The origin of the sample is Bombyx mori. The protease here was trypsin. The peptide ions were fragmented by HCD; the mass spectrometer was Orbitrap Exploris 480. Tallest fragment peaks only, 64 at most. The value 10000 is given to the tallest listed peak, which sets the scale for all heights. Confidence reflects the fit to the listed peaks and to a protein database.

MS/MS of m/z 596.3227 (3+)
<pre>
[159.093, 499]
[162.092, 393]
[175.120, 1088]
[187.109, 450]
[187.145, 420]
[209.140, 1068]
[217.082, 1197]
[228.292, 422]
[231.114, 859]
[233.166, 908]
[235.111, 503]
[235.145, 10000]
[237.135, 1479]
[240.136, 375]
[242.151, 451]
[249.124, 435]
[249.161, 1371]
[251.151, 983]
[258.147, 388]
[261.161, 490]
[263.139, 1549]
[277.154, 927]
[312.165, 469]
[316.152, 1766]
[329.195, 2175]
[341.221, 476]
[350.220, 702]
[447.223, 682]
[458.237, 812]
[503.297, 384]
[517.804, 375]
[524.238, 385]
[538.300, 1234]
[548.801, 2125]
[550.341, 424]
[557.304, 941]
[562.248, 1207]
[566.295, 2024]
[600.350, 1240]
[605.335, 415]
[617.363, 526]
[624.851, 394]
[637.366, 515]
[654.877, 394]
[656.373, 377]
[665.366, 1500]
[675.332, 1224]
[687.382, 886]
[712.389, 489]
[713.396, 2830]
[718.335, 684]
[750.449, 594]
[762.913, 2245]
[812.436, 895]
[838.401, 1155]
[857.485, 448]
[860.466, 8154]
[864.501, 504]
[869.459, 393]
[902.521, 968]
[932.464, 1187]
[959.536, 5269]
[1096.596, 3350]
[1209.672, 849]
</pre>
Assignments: 175.120 y1 +R; 329.195 y3 +GP; 458.237 y4 +E; 557.304 y5 +V; 656.373 y6 +V; 713.396 y7 +G; 860.466 y8 +F; 959.536 y9 +V; 1096.596 y10 +H; 548.801 y10^2; 1209.672 y11 +L; 605.335 y11^2; 654.877 y12^2 +V; 712.389 y13^2 +D; 762.913 y14^2 +T; 263.139 b2 +YV; 566.295 b10^2; 665.366 b12^2 +VV; 312.165 y3-NH3; 235.145 a2; 209.140 int HV-CO; 217.082 int TD; 237.135 int HV; 251.151 int LH; 316.152 int VTD; 350.220 int VLH
Best candidate: YVTDVLHVFGVVEGPR - near certain, 99%
Elemental formula: C83H127N21O23; Calculated mass: 1785.9414 Da; Mass error: +2.7 ppm; Backbone bonds with an ion: 13 of 15; Order taken from the database: Y1-V2, G14-P15
Apparently also in the isolation window: IYLQVIPTGISPTLNR (3+), giving 277.154 b2; 503.297 y4; 600.350 y5; 617.363 b5; 687.382 y6; 857.485 y8